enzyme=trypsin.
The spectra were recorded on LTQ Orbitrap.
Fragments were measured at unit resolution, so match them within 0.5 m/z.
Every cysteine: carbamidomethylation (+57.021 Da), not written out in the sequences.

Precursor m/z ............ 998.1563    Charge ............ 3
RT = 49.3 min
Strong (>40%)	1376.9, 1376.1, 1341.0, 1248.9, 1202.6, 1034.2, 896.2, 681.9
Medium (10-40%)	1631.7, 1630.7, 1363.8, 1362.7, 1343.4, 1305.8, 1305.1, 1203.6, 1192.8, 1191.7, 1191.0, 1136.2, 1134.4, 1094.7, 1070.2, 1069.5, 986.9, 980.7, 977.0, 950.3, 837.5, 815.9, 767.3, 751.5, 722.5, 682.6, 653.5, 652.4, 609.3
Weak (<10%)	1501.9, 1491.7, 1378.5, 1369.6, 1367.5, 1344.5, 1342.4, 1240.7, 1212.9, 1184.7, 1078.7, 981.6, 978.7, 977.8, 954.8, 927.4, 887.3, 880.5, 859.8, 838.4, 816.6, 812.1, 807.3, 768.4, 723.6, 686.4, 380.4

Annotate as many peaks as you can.
380.4  y4
609.3  y7
681.9  y15++
722.5  y8
723.6  y8 iso1
751.5  b15++
812.1  y17++
815.9  b16++
837.5  y9
896.2  y19++
950.3  b19++ or y10
977.0  y20++
978.7  b20++
1034.2  y22++
1069.5  y23++ or b22-H2O++
1078.7  b22++
1094.7  y12
1134.4  y24++
1136.2  b23++
1184.7  b12-H2O
1191.0  y25++
1202.6  b12
1203.6  b12 iso1
1248.9  y26++
1305.1  y27++
1341.0  y28++
1362.7  y15
1363.8  y15 iso1
1376.1  y29++
1378.5  b29++
1491.7  y16
1501.9  b15
1630.7  b16
1631.7  b16 iso1

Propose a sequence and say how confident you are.
LQAALDNEAGGR(+6.02)PAMEPGNGSLDLGGDAAGR(+6.02) (prob. 0.99)

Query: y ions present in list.
y4, y7, y8, y9, y12, y15, y16, y17, y19, y20, y22, y24, y25, y26, y27, y28 and y29.